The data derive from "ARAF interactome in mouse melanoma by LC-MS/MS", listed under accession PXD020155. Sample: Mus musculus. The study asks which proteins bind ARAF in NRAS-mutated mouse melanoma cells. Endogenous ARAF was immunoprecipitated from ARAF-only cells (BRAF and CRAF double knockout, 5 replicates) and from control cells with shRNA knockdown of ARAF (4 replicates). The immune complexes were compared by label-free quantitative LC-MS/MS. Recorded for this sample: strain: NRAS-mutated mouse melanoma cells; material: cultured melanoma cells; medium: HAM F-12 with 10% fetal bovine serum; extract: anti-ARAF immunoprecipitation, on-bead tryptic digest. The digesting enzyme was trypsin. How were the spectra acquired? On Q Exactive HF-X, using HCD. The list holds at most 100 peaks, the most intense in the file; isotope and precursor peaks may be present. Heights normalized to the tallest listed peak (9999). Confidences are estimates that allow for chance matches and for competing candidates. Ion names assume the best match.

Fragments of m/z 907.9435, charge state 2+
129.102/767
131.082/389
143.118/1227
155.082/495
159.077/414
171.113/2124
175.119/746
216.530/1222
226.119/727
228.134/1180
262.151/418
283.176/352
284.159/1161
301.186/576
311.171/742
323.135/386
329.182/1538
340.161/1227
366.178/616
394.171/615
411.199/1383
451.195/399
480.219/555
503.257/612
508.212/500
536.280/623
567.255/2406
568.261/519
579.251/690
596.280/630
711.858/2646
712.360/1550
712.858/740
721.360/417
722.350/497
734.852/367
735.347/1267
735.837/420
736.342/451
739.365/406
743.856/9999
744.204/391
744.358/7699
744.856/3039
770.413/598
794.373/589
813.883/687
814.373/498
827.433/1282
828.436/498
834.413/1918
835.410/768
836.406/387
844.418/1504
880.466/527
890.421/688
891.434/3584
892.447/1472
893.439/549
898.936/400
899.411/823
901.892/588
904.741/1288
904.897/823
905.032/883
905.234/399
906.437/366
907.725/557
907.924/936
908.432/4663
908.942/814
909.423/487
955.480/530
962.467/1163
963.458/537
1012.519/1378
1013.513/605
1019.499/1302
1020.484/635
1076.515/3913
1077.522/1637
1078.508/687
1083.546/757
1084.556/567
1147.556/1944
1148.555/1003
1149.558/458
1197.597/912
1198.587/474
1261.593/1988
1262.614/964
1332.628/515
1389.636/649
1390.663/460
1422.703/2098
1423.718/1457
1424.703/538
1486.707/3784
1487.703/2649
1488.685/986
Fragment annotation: 175.119 (y_1); 262.151 (y_2); 480.219 (y_4); 567.255 (y_5); 834.413 (y_8); 891.434 (y_9); 962.467 (y_10); 1019.499 (y_11); 1076.515 (y_12); 1147.556 (y_13); 1261.593 (y_14); 1332.628 (y_15); 1486.707 (y_17); 743.856 (y_17^2); 794.373 (y_18^2); 171.113 (b_2); 228.134 (b_3); 329.182 (b_4); 739.365 (b_9); 503.257 (y_5-CH4SO); 770.413 (y_8-CH4SO); 827.433 (y_9-CH4SO); 1012.519 (y_12-CH4SO); 1083.546 (y_13-CH4SO); 1197.597 (y_14-CH4SO); 1422.703 (y_17-CH4SO); 711.858 (y_17-CH4SO^2); 734.852 (y_17-H2O^2); 735.347 (y_17-NH3^2); 813.883 (y_19-H2O^2); 814.373 (y_19-NH3^2); 311.171 (b_4-H2O); 536.280 (b_7-H2O); 721.360 (b_9-H2O); 722.350 (b_9-NH3); 963.458 (b_13-H2O); 143.118 (a_2); 301.186 (a_4); 898.936 (precursor-H2O^2); 131.082 (GT-CO internal); 155.082 (PG internal); 159.077 (GT internal); 226.119 (PGA internal); 340.161 (PGAN internal); 411.199 (PGANA internal); 568.261 (y_5 iso1); 712.360 (y_17-CH4SO^2 iso1); 712.858 (y_17-CH4SO^2 iso2); 744.358 (y_17^2 iso1); 744.856 (y_17^2 iso2); 828.436 (y_9-CH4SO iso1); 835.410 (y_8 iso1); 836.406 (y_8 iso2); 1077.522 (y_12 iso1); 1084.556 (y_13-CH4SO iso1); 1148.555 (y_13 iso1); 1149.558 (y_13 iso2); 1423.718 (y_17-CH4SO iso1); 1487.703 (y_17 iso1)
Peptide call: AVGTPGANAGGAGPGISAM(ox)SR (prob. 99%)
Modifications: oxidation on M19; Calculated monoisotopic mass: 1813.8741 Da; Error: -0.9 ppm; Bonds covered: 15 of 20; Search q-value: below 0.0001; Source protein: Protein PRRC2A (Prrc2a, Q7TSC1); Protein positions: 1346-1366; Species: Mus musculus; Residues whose order the peaks leave open: A1-V2, P5-G6, P14-I16, A18-M19